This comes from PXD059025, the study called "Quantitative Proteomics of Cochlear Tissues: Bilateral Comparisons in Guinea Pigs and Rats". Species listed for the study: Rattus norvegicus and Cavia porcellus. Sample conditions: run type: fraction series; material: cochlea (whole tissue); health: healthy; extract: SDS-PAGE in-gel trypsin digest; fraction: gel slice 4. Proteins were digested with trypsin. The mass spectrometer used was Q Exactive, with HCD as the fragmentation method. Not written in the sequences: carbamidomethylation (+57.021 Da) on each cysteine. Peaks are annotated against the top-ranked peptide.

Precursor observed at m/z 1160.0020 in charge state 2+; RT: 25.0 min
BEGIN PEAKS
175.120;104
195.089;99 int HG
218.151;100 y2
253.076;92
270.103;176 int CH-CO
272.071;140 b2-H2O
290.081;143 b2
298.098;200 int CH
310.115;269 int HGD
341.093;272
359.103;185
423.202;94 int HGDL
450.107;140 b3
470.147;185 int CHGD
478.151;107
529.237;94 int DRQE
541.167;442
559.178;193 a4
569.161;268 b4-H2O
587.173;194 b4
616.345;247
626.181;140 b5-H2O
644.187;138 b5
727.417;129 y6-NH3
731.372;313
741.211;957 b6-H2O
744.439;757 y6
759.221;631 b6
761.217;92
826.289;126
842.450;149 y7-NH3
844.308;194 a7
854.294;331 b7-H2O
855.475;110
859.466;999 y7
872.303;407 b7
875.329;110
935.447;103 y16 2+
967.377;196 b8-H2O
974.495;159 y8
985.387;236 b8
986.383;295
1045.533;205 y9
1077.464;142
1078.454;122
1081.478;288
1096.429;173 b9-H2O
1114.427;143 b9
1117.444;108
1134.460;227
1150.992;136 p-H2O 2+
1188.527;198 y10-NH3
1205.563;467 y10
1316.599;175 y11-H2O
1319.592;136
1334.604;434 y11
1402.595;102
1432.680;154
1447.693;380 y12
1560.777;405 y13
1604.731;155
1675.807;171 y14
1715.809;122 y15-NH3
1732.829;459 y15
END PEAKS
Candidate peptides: {"ECCHGDLLECADDRQELAK": "99%"}
Mods: only the fixed ones | Precursor mass error: +7.3 ppm | Intensity explained: 74% | Backbone bonds with an ion: 13 of 18 | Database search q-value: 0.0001 | Stretches of unproven order: E1-C2, R14-L17, A18-K19